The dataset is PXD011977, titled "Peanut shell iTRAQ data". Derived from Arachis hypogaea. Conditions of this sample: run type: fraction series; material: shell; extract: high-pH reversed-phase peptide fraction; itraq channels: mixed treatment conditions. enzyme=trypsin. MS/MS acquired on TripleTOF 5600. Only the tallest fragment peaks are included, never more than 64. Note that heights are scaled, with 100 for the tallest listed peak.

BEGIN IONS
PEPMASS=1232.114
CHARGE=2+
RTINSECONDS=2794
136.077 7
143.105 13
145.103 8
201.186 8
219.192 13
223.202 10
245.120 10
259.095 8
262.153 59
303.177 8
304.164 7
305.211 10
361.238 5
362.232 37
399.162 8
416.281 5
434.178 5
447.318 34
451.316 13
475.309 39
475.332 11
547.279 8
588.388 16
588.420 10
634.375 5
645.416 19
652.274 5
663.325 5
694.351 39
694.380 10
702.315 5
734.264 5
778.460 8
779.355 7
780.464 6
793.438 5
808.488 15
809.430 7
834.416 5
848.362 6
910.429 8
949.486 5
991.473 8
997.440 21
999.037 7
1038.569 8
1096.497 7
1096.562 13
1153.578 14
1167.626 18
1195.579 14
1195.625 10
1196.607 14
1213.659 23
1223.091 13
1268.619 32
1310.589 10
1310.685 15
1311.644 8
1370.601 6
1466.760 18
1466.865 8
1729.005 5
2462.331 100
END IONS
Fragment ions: [(262.15, "y2 +SR"), (434.18, "y4 +GD"), (547.28, "y5 +L"), (694.35, "y6 +F"), (910.43, "y8 +TD"), (997.44, "y9 +S"), (1096.50, "y10 +V"), (1195.58, "y11 +V"), (1310.59, "y12 +D"), (362.23, "b1 +(+304.21)-G"), (475.31, "b2 +I"), (588.39, "b3 +L"), (645.42, "b4 +G"), (808.49, "b5 +Y"), (1038.57, "b7 +TE"), (1153.58, "b8 +D"), (1268.62, "b9 +D"), (1466.76, "b11 +VV"), (245.12, "y2-NH3"), (447.32, "a2"), (1223.09, "p-H2O^2+"), (136.08, "imm. Y"), (305.21, "intact tag")]
Proposed peptide: (+304.21)-GILGYTEDDVVSTDFLGDSR - 99%
Modifications: an iTRAQ 8-plex tag on the N-terminus
Chemical formula: C100[13C]7H167N26[15N]O39
Calculated mass: 2462.2120 Da